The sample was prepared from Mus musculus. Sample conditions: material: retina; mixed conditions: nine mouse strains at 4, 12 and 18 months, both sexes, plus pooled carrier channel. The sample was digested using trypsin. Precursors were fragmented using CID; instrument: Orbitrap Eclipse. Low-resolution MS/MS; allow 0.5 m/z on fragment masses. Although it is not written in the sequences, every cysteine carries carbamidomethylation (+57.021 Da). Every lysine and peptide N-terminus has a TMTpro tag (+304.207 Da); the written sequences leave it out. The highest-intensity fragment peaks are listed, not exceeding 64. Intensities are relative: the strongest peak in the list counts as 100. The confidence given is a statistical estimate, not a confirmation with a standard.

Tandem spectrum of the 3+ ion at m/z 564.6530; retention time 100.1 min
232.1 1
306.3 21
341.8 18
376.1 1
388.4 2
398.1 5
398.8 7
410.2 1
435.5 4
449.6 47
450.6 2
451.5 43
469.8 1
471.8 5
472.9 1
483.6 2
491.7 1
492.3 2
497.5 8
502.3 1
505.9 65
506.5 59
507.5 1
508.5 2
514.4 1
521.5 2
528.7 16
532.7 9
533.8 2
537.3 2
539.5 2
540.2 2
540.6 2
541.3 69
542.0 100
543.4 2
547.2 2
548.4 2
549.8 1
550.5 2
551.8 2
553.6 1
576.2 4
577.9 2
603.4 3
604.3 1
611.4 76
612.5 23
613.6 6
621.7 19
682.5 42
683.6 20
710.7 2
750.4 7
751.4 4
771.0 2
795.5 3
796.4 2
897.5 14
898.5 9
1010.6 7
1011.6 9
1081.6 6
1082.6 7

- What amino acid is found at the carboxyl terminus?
  The residue is lysine (K).

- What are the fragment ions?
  {"611.4": "y(2)", "541.3": "b(7)²⁺", "505.9": "b(6)²⁺", "449.6": "b(5)²⁺", "451.5": "y(1)", "682.5": "y(3)", "612.5": "y(2)+i", "306.3": "y(2)²⁺", "683.6": "y(3)+i", "621.7": "b(8)²⁺", "341.8": "y(3)²⁺", "528.7": "y(6)²⁺", "897.5": "b(5)", "532.7": "b(7)-H2O²⁺ or b(7)-NH3²⁺", "898.5": "b(5)+i", "750.4": "b(4)", "1010.6": "b(6)", "1081.6": "b(7)", "471.8": "y(5)²⁺", "795.5": "y(4)"}

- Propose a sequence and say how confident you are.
  * SFPNFLACK (confident)